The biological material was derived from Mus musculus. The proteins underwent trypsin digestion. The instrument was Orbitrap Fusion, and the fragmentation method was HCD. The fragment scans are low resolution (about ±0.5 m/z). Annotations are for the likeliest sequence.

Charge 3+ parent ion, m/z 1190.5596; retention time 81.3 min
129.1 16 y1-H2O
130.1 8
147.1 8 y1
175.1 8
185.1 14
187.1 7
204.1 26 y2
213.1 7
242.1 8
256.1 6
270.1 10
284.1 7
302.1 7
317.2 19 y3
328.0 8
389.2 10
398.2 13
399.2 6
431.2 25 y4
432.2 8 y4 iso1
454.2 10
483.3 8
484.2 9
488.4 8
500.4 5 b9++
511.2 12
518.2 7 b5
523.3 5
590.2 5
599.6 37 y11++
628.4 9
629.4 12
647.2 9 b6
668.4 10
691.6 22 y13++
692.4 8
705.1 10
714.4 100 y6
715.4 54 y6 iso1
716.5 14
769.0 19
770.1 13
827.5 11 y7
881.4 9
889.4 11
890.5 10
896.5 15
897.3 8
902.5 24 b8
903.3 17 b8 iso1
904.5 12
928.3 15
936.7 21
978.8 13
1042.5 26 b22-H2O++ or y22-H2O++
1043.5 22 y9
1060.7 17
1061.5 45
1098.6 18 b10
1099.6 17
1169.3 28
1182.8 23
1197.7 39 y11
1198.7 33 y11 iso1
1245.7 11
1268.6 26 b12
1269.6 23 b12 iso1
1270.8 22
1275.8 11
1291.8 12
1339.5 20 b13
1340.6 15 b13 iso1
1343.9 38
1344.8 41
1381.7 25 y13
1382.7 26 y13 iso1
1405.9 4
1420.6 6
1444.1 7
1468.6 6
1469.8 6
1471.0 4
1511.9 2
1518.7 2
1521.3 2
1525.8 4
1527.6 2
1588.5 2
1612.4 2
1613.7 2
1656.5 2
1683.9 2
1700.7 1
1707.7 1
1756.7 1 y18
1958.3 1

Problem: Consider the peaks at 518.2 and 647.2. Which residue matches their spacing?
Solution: The gap comes to 129.0. The residue that fits is glutamate (E), residue mass 129.0.

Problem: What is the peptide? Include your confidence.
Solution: (+42.01)-SGEDSEVRPVAVAEGSSNGSSGSPSPGDTLPWNLGK, 0.98

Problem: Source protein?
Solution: Isoform PLEC-0,1C of Plectin (Plec, Q9QXS1-6), residues 2 to 37.